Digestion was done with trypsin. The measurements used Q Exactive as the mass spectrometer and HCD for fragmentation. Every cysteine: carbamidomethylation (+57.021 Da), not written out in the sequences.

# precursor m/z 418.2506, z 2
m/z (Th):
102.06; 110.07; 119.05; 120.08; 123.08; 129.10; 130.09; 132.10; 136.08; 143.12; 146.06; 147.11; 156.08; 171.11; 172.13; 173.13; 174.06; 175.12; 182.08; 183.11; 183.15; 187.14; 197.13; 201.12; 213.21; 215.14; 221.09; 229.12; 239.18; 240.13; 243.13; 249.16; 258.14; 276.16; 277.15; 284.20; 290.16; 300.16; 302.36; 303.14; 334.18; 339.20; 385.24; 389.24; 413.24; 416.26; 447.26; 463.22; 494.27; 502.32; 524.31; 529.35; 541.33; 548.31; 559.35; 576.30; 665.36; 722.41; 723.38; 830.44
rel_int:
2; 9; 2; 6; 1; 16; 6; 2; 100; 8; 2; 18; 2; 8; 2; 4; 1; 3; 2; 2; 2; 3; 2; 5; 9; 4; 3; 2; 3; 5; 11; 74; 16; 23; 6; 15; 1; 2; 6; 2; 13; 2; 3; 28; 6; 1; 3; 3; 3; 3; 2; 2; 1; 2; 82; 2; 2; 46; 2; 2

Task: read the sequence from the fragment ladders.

A neutral mass of 834.487 Da follows from the precursor at m/z 418.2506 with charge 2+.

y ladder from the C-terminus, baseline water + proton = 19.018:
y1 147.11: +128.09 = K
y2 276.16: +129.05 = E
y3 389.24: +113.08 = L/I
y4 502.32: +113.08 = L/I
y5 559.35: +57.03 = G
y6 722.41: +163.06 = Y
Intact peptide (MH+) less the final y ion: 113.08 = L/I

Beginning at a proton (1.007), read the b ions from the N-terminus:
b2 277.15: +276.14 = a gap, perhaps L/I + Y
b3 334.18: +57.03 = G
b4 447.26: +113.08 = L/I
Delta (MH+ - H2O - last b): 370.22 = a gap, not read here

Peptide matched to the spectrum: LYGILEK, computed mass 834.485 Da. Note that the steps do not separate L from I.

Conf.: 99%
Fragment ions: imm E 102.06, y1-H2O 129.10, y1-NH3 130.09, imm Y 136.08, int GI-CO 143.12, y1 147.11, int GI 171.11, int LE-CO 215.14, int YG 221.09, int LE 243.13, a2 249.16, y2-H2O 258.14, y2 276.16, b2 277.15, int GIL 284.20, b3 334.18, y3 389.24, int GILE 413.24, b4 447.26, y4 502.32, y5-H2O 541.33, y5 559.35, y6 722.41